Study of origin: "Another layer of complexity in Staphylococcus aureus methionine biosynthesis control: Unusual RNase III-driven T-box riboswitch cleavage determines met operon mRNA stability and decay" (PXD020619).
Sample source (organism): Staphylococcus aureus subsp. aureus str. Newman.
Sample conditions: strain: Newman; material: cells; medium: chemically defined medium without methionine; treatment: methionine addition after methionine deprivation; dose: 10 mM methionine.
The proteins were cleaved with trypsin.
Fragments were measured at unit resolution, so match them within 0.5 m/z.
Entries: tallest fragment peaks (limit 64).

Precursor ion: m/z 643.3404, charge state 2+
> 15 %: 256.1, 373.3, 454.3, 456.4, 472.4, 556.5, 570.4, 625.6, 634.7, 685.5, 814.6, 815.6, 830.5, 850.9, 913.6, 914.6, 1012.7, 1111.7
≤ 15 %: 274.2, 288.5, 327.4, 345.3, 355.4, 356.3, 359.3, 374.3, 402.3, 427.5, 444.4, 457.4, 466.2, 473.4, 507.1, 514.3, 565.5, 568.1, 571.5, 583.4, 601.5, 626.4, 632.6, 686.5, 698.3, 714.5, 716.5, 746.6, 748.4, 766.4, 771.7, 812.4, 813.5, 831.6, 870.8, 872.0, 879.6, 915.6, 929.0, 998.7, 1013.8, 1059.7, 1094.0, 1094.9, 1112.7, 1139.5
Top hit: SSVVVEDNPAIR, probability 0.99
PTMs: none | Elemental formula: C54H92N16O20 | Monoisotopic mass: 1284.6674 Da | Intensity explained: 81% | Source protein: Large ribosomal subunit protein uL30 (rpmD, A6QJ74) | Location: 33-44 | Taxon: Staphylococcus aureus | Termini: one end was not made by the enzyme | Order not shown by the fragments: I11-R12
Explained peaks: 256.1 b3-H2O, 274.2 b3, 345.3 a4, 355.4 b4-H2O, 359.3 y3, 373.3 b4, 374.3 b4 isotope, 444.4 a5, 454.3 b5-H2O, 456.4 y4, 457.4 y4 isotope, 472.4 b5, 507.1 y9 2+, 556.5 y10 2+, 570.4 y5, 571.5 y5 isotope, 583.4 b6-H2O, 601.5 b6, 634.7 p-H2O 2+, 685.5 y6, 686.5 y6 isotope, 716.5 b7, 812.4 b8-H2O, 813.5 b8-NH3, 814.6 y7, 815.6 y7 isotope, 830.5 b8, 831.6 b8 isotope, 913.6 y8, 914.6 y8 isotope, 998.7 b10, 1012.7 y9, 1013.8 y9 isotope, 1111.7 y10 or b11